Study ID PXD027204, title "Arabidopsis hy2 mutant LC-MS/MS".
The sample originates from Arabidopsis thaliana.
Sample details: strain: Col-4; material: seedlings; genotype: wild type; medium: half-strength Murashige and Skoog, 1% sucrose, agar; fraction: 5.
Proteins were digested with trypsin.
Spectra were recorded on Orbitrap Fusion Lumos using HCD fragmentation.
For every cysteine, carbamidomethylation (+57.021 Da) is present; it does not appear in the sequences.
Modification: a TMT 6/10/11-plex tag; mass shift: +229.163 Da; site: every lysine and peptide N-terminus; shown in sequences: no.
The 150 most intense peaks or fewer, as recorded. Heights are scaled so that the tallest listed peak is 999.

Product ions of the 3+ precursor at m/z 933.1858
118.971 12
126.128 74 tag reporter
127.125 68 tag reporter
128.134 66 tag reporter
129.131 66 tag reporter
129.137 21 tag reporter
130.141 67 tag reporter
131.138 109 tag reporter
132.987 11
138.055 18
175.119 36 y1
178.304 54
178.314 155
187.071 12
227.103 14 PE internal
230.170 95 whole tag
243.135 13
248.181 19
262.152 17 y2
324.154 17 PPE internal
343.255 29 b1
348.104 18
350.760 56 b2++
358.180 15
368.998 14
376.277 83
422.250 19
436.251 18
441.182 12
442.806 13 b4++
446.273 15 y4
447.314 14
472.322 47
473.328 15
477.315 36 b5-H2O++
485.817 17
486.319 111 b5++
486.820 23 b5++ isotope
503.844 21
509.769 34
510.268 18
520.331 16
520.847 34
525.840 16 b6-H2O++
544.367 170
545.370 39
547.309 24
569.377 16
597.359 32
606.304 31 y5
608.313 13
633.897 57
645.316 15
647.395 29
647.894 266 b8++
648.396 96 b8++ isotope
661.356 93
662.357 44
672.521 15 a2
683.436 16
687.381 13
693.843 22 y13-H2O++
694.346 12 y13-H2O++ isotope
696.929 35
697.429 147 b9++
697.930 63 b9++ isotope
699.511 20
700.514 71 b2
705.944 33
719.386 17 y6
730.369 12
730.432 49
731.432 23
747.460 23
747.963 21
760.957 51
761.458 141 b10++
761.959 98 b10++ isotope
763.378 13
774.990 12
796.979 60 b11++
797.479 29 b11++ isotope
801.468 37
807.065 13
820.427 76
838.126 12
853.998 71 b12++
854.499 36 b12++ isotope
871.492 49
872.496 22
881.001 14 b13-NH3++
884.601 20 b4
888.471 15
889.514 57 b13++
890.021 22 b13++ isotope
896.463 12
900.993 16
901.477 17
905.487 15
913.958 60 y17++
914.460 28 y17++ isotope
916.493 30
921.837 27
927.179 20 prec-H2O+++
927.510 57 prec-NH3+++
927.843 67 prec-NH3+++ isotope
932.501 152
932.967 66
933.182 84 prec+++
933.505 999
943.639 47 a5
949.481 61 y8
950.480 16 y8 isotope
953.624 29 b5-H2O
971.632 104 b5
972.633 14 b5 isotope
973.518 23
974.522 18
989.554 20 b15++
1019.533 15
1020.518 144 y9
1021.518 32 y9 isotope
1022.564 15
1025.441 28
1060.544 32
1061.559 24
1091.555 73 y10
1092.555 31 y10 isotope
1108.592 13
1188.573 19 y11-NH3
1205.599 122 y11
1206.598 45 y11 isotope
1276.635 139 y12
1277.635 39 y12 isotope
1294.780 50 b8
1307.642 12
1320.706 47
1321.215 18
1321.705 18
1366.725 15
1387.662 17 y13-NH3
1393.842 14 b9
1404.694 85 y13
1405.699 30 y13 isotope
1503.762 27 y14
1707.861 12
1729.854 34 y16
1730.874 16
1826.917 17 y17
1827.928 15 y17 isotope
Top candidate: LKPSSPPEVQANAAETLCAISR (prob. 99%)
Molecular formula: C115[13C]8H207N31[15N]2O38S; Error: +5.2 ppm; Matched intensity: 53%; Bonds covered: 18 of 21; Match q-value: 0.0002; Stretches of unproven order: P3-S4, P7-E8, A19-I20